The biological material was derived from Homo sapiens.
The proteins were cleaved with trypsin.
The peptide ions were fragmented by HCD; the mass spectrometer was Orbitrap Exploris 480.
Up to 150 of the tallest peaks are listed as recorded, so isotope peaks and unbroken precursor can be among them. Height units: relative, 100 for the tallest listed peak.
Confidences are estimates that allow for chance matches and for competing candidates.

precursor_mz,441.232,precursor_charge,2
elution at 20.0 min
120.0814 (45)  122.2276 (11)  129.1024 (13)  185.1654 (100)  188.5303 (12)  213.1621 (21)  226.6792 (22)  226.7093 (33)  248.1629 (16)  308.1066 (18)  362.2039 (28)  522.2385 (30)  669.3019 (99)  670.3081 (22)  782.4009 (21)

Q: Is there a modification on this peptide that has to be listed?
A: Yes, it has carbamidomethylation on C4.

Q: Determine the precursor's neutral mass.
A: 880.449 Da, from (m/z − 1.00728) × 2.

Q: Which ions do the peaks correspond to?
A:
248.1629 → y2
362.2039 → y3
522.2385 → y4
669.3019 → y5
782.4009 → y6
213.1621 → b2
129.1024 → y1-H2O
185.1654 → a2
308.1066 → internal-FC[Carbamidomethyl]
120.0814 → F immonium
670.3081 → y5 M+1

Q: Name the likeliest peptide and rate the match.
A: VIFC[Carbamidomethyl]NTK (secure, 99%)

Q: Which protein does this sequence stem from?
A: Eukaryotic initiation factor 4A-III (EIF4A3, P38919), residues 281 to 287.

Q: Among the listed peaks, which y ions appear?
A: y2, y3, y4, y5 and y6.

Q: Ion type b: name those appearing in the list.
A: b2.